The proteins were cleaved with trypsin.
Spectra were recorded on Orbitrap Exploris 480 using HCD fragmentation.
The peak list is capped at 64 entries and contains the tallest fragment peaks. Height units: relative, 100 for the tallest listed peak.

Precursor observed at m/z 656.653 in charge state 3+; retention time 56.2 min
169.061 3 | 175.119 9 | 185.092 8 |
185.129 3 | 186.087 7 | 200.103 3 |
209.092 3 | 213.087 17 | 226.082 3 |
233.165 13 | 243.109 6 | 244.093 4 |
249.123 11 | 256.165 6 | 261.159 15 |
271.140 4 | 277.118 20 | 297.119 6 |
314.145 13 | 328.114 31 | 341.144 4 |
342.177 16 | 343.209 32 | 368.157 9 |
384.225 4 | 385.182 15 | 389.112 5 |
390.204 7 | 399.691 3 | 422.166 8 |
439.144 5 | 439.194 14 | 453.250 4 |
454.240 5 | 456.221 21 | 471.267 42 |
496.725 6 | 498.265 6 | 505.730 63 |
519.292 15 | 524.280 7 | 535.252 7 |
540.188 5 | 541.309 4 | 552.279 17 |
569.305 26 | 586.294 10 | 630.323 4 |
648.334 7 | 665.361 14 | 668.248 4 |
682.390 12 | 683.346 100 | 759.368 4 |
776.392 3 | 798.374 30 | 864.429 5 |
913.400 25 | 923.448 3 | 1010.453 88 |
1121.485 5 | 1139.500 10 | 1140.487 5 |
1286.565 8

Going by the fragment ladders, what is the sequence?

With a charge of 3+, the precursor at m/z 656.653 amounts to 1966.937 Da as a neutral molecule.

y series from the C-terminal end, starting value H2O + H+ (19.018):
y1 175.119: +156.101 = R
y3 343.209: +168.090 = perhaps A + P (order unknown)
y4 471.267: +128.058 = Q
y5 586.294: +115.027 = D
y6 683.346: +97.052 = P
y7 798.374: +115.028 = D
y8 913.400: +115.026 = D
y9 1010.453: +97.053 = P
y10 1139.500: +129.047 = E
y11 1286.565: +147.065 = F
Last y ion to MH+: 681.38 = residues not identified by this step

b-ion series, N-terminus onward, starting at 1.007 (a proton):
b2 186.087: +185.080 = perhaps A + N, or G + Q (order unknown)
b3 314.145: +128.058 = Q
b4 385.182: +71.037 = A
b5 456.221: +71.039 = A
b6 569.305: +113.084 = L/I
b7 682.390: +113.085 = L/I

Combined: [185.080]QAALLFEPDDPDQ[168.090]R. These steps give only the mass of each gap. Mass does not tell L from I, so L stands for either.

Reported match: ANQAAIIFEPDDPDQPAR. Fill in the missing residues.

185.080: AN, 185.080 by calculation
168.090: PA, 168.090 by calculation
The whole peptide comes to 1966.938 Da, against 1966.937 measured.

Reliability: almost certain, 98%
Interpreted peaks: 683.346 y6, 1010.453 y9, 505.730 y9^2, 471.267 y4, 343.209 y3, 328.114 int PDD, 798.374 y7, 569.305 b6, 913.400 y8, 456.221 b5, 277.118 int FE, 552.279 b6-NH3, 213.087 int PD, 342.177 y6^2, 261.159 int IF, 385.182 b4, 439.194 b5-NH3, 665.361 b7-NH3, 314.145 b3, 233.165 int IF-CO, 682.390 b7, 249.123 int FE-CO, 1139.500 y10, 586.294 y5, 175.119 y1, 368.157 b4-NH3, 185.092 int PD-CO, 1286.565 y11, 186.087 b2, 390.204 int IFE, 297.119 b3-NH3, 243.109 int NQ, 496.725 y9-H2O^2, 256.165 int AAI, 454.240 y4-NH3, 1121.485 y10-H2O, 341.144 int PDQ, 668.248 int PDDPDQ, 384.225 int QAAI, 244.093 int DQ, 541.309 a6, 271.140 int QAA, 169.061 b2-NH3, 200.103 int QA, 185.129 int AI, 399.691 y7^2